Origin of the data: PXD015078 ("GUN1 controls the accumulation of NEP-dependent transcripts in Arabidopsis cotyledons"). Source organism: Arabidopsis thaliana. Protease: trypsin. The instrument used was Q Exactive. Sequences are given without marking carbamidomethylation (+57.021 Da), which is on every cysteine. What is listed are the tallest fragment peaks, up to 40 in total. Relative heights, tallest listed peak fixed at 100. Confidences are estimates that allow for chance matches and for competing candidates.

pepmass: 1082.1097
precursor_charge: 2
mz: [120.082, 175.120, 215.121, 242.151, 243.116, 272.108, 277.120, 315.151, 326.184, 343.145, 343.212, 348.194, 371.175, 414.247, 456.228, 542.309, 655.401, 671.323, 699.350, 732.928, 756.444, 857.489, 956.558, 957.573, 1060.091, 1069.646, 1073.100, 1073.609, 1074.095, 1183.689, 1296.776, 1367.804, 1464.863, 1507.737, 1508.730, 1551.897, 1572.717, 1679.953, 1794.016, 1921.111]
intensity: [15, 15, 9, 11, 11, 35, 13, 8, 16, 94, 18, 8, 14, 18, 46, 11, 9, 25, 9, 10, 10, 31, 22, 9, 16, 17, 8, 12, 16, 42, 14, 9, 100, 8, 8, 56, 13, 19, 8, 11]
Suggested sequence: unknown